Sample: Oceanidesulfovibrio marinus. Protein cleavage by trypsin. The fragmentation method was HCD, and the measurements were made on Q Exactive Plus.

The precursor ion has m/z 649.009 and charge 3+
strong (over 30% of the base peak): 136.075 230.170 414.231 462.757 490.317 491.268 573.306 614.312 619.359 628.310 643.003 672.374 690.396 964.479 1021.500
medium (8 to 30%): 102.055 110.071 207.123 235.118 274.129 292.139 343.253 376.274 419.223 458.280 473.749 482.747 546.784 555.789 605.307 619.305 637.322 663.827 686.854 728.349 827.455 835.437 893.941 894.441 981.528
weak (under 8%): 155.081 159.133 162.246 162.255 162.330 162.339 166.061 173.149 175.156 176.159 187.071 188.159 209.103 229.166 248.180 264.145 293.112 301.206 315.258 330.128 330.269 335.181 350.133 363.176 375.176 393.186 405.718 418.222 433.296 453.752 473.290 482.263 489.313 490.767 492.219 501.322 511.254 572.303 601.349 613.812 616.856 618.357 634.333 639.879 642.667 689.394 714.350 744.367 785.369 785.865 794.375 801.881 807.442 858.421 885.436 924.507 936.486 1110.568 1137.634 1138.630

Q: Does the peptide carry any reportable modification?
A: Yes. Modification entry: a TMT 6/10/11-plex tag on the N-terminus and a TMT 6/10/11-plex tag on K13.

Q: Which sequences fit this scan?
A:
#1 (tmt)-IDDVYEGPHAENK(tmt) (prob. 0.99)

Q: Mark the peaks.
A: imm(E) (102.06), imm(H) (110.07), imm(Y) (136.08), internal GP (155.08), internal EG (187.07), internal PH-CO (207.12), internal HA (209.10), whole tag (230.17), internal PH (235.12), internal GPH (292.14), internal YE (293.11), a1 (315.26), internal DDV (330.13), b1 (343.25), internal YEG (350.13), internal GPHA (363.18), y1 (376.27), y5-NH3^2 (405.72), y5^2 (414.23), y6-H2O^2 (453.75), b2 (458.28), y6^2 (462.76), y2-NH3 (473.29), y7-H2O^2 (482.26), y2 (490.32), y7^2 (491.27), y8-H2O^2 (546.78), y8^2 (555.79), b3 (573.31), y3-H2O (601.35), b9-H2O^2 (619.31), y3 (619.36), b9^2 (628.31), y9^2 (637.32), prec-H2O^3 (643.00), b10^2 (663.83), b4 (672.37), y10^2 (686.85), y4 (690.40), b11^2 (728.35), y11^2 (744.37), b12^2 (785.37), b12^2 13C (785.87), y12^2 (801.88), a5 (807.44), y5 (827.46), b5 (835.44), y6 (924.51), a6 (936.49), b6 (964.48), y7 (981.53), b7 (1021.50), y8 (1110.57)

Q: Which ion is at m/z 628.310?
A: The peak at m/z 628.310 comes from b9^2, that is, the first 9 residues (IDDVYEGPH), charge 2+.

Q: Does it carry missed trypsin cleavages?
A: There are none.

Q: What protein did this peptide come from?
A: GDP-mannose 4,6-dehydratase (gmd, A0A6P1ZKI0), residues 44 to 56.

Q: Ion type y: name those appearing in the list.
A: y1, y2, y3, y4, y5, y6, y7, y8, y9, y10, y11 and y12.